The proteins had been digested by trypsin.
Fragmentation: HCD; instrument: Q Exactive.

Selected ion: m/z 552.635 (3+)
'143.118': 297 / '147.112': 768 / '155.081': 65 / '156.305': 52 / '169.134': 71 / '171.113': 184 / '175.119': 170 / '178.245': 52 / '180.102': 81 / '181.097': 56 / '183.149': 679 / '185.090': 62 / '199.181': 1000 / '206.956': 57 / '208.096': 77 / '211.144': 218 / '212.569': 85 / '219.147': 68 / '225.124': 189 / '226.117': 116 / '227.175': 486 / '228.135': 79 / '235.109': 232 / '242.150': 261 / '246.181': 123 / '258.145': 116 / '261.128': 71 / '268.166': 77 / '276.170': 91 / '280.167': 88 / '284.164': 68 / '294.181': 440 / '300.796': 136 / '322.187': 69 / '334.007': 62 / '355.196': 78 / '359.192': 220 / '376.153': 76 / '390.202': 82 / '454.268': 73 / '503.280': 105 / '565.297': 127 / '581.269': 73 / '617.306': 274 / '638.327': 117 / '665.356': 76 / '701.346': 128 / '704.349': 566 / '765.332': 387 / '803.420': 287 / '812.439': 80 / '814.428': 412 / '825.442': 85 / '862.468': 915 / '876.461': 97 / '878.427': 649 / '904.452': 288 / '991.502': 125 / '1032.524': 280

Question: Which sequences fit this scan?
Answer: AVPLGSVQTVSGHTFR (firm)

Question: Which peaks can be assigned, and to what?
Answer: 143.118: a2 | 171.113: b2 | 175.119: y1 | 258.145: LGS internal | 268.166: b3 | 322.187: y2 | 355.196: PLGS internal | 454.268: PLGSV internal | 638.327: y12 2+ | 704.349: y6 | 803.420: y7 | 1032.524: y9

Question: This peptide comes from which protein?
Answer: O-phosphoseryl-tRNA(Sec) selenium transferase (Sepsecs, A6IJH3), residues 405 to 420.

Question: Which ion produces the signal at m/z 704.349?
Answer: Peak at m/z 704.349, assigned y6: the last 6 residues (SGHTFR), charge 1+.